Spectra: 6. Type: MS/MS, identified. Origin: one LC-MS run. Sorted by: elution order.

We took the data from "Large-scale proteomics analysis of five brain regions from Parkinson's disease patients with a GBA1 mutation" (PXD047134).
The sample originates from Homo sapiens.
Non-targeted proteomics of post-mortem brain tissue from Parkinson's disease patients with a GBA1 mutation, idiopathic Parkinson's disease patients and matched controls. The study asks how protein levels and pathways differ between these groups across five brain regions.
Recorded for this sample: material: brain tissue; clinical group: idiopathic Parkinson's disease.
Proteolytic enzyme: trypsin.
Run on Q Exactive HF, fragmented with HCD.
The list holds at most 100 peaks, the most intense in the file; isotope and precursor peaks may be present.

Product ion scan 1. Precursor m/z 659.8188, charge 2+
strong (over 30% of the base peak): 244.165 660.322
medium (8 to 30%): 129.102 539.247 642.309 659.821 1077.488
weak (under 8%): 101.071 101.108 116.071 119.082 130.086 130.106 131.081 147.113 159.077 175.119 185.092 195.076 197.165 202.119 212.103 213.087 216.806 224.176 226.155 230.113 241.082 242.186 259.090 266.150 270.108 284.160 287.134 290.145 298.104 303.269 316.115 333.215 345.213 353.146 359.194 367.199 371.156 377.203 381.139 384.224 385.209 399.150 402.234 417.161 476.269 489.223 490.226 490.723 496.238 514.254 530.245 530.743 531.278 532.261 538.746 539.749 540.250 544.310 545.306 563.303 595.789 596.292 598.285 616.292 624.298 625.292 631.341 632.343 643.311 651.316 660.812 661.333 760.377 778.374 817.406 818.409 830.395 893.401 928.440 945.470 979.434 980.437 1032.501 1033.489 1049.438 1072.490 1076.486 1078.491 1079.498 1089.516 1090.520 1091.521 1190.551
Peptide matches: {"TQGSQGESPNSVK": "99%"}
Measured neutral mass: 1317.623 Da
Order not fixed by the main ion series: T1-Q2, P9-N10, S11-V12
Assigned peaks: 147.113 y1 | 333.215 y3 | 544.310 y5 | 631.341 y6 | 760.377 y7 | 817.406 y8 | 945.470 y9 | 1032.501 y10 | 1089.516 y11 | 230.113 b2 | 287.134 b3 | 129.102 y1-H2O | 130.086 y1-NH3 | 928.440 y9-NH3 | 1072.490 y11-NH3 | 212.103 b2-H2O | 213.087 b2-NH3 | 270.108 b3-NH3 | 202.119 a2 | 101.071 immonium Q | 101.108 immonium K | 130.106 y1-H2O 13C | 632.343 y6 13C | 818.409 y8 13C | 1090.520 y11 13C | 1091.521 y11 13C2

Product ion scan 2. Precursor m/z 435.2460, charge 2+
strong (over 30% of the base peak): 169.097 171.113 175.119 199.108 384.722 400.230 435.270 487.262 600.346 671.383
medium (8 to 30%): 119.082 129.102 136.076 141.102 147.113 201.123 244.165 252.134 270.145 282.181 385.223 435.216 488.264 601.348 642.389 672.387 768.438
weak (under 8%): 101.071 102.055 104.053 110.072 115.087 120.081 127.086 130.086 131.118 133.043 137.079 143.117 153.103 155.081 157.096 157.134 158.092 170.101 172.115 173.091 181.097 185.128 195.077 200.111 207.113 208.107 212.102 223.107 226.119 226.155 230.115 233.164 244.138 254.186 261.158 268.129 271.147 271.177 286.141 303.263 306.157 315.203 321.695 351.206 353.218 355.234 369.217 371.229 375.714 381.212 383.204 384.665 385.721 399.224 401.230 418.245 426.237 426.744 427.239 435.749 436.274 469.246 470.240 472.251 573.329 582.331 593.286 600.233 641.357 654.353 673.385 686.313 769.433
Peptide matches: {"TPALSPQR": "90%"}
Measured neutral mass: 868.477 Da
Order not fixed by the main ion series: P6-Q7
Assigned peaks: 175.119 y1 | 400.230 y3 | 487.262 y4 | 244.138 y4 2+ | 600.346 y5 | 671.383 y6 | 768.438 y7 | 384.722 y7 2+ | 199.108 b2 | 270.145 b3 | 158.092 y1-NH3 | 383.204 y3-NH3 | 470.240 y4-NH3 | 582.331 y5-H2O | 654.353 y6-NH3 | 375.714 y7-H2O 2+ | 181.097 b2-H2O | 252.134 b3-H2O | 171.113 a2 | 426.237 p-H2O 2+ | 141.102 internal PA-CO | 157.134 internal AL-CO | 169.097 internal PA | 185.128 internal AL | 201.123 internal LS | 226.119 internal PQ | 282.181 internal PAL | 101.071 immonium Q | 170.101 internal PA 13C | 172.115 a2 13C | 200.111 b2 13C | 271.147 b3 13C | 385.223 y7 2+ 13C | 385.721 y7 2+ 13C2 | 401.230 y3 13C | 488.264 y4 13C | 601.348 y5 13C | 672.387 y6 13C | 673.385 y6 13C2

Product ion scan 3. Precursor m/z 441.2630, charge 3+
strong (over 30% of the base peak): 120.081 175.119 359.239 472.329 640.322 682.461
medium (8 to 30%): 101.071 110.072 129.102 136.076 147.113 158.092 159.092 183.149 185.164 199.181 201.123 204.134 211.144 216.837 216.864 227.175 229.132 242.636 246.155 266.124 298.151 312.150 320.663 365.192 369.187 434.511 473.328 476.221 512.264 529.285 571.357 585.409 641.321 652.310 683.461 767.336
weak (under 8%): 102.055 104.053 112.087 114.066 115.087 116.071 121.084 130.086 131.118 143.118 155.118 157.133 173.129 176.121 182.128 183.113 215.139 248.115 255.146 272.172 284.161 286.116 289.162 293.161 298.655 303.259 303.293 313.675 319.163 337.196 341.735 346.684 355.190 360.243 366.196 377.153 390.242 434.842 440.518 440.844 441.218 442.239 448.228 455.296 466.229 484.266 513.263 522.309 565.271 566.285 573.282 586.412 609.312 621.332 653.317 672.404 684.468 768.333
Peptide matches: {"GAHVFQPLLIAR": "99%"}
Measured neutral mass: 1320.767 Da
Order not fixed by the main ion series: G1-H3
Assigned peaks: 175.119 y1 | 246.155 y2 | 359.239 y3 | 472.329 y4 | 585.409 y5 | 682.461 y6 | 341.735 y6 2+ | 266.124 b3 | 365.192 b4 | 512.264 b5 | 640.322 b6 | 320.663 b6 2+ | 369.187 b7 2+ | 158.092 y1-NH3 | 229.132 y2-NH3 | 455.296 y4-NH3 | 248.115 b3-H2O | 312.150 b6-NH3 2+ | 101.071 a2 | 337.196 a4 | 484.266 a5 | 183.149 internal PL-CO | 199.181 internal LL-CO | 211.144 internal PL | 227.175 internal LL | 110.072 immonium H | 112.087 immonium R-NH3 | 120.081 immonium F | 121.084 immonium F 13C | 176.121 y1 13C | 360.243 y3 13C | 366.196 b4 13C | 473.328 y4 13C | 513.263 b5 13C | 586.412 y5 13C | 641.321 b6 13C | 683.461 y6 13C | 684.468 y6 13C2

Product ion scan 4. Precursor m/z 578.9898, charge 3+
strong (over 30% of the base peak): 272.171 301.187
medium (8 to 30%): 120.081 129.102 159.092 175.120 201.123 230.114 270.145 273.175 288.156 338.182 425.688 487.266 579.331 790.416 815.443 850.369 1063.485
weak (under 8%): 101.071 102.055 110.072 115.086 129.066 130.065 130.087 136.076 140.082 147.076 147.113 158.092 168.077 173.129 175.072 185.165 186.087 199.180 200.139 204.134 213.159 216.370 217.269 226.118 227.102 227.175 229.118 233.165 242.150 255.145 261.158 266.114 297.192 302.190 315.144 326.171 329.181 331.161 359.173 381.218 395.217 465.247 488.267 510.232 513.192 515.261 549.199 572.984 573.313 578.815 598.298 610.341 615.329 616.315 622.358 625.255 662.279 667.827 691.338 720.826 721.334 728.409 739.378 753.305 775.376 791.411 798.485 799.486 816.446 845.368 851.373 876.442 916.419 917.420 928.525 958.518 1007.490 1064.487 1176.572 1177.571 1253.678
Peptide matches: {"QGPAKPEVLSIQWPGK": "99%"}
Measured neutral mass: 1733.948 Da
Order not fixed by the main ion series: Q1-G2, P3-K5, P6-V8
Assigned peaks: 147.113 y1 | 204.134 y2 | 301.187 y3 | 487.266 y4 | 615.329 y5 | 728.409 y6 | 815.443 y7 | 928.525 y8 | 1253.678 y11 | 186.087 b2 | 129.102 y1-H2O | 130.087 y1-NH3 | 598.298 y5-NH3 | 168.077 b2-H2O | 266.114 b3-NH3 | 465.247 b5-NH3 | 691.338 b7-NH3 | 790.416 b8-NH3 | 395.217 b8-H2O 2+ | 101.071 a1 | 158.092 a2 | 255.145 a3 | 572.984 p-H2O 3+ | 573.313 p-NH3 3+ | 226.118 internal GPA | 297.192 internal PAK | 326.171 internal PEV | 329.181 internal SIQ | 515.261 internal SIQW | 622.358 internal PAKPEV | 102.055 immonium E | 159.092 immonium W | 302.190 y3 13C | 488.267 y4 13C | 816.446 y7 13C
Likely also present: SSEMNILIPQDGDYR, 3+, precursor 579.94. Ions: 175.072 b2 | 175.120 y1 | 338.182 y2 | 510.232 y4 | 549.199 b5 | 625.255 y5 | 662.279 b6 | 850.369 y7

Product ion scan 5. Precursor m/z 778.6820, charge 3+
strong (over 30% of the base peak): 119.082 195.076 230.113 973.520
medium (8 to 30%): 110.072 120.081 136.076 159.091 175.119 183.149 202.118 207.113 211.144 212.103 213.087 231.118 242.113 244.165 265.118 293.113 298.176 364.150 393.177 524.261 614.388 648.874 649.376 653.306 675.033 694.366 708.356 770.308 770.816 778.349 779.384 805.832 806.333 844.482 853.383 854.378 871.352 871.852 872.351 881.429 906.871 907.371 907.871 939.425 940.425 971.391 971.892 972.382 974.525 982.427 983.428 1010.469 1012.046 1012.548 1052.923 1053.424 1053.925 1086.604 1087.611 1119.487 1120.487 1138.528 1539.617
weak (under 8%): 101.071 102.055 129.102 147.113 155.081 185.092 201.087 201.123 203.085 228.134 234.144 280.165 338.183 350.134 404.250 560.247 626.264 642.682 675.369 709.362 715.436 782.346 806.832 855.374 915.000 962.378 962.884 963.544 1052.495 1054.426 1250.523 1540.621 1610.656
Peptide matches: {"EMEHVLDPDSELC(cam)APFTESK": "90%"}
Measured neutral mass: 2333.024 Da
Order not fixed by the main ion series: E1-V5, L6-D7, P8-E11, C13-A14, P15-E18
Assigned peaks: 147.113 y1 | 234.144 y2 | 708.356 y6 | 939.425 y8 | 1052.495 y9 | 626.264 b5 | 854.378 b7 | 129.102 y1-H2O | 102.055 a1 | 110.072 immonium H | 120.081 immonium F | 709.362 y6 13C | 855.374 b7 13C | 940.425 y8 13C
Likely also present: TQYEAMASSNMHEAEEWYR, 3+, precursor 778.33. Ions: 175.119 y1 | 230.113 b2 | 338.183 y2 | 393.177 b3 | 524.261 y3 | 653.306 y4 | 782.346 y5 | 853.383 y6 | 982.427 y7 | 1119.487 y8 | 1250.523 y9

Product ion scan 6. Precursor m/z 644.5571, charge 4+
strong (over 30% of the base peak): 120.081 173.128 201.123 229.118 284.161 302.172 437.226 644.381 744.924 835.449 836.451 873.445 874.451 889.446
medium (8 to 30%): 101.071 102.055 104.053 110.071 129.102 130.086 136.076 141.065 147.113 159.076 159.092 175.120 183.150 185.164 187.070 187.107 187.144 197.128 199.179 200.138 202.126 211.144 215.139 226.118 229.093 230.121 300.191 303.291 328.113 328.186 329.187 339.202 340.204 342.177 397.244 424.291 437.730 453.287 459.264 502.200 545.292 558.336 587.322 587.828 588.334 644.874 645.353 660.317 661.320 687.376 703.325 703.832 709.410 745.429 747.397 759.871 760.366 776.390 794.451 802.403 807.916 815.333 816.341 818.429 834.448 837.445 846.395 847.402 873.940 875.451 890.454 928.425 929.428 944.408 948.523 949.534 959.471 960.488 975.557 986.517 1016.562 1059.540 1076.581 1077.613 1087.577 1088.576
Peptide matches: {"NNLC(cam)PSGSNIISNLFKEDC(cam)HQK": "90%"}
Measured neutral mass: 2574.199 Da
Order not fixed by the main ion series: P5-S8, S12-Q21
Assigned peaks: 147.113 y1 | 703.325 y11 2+ | 759.871 y12 2+ | 873.445 y14 2+ | 229.093 b2 | 342.177 b3 | 502.200 b4 | 944.408 b9 | 129.102 y1-H2O | 130.086 y1-NH3 | 807.916 y13-NH3 2+ | 101.071 immonium Q | 102.055 immonium E | 110.071 immonium H | 120.081 immonium F | 703.832 y11 2+ 13C | 760.366 y12 2+ 13C | 873.940 y14 2+ 13C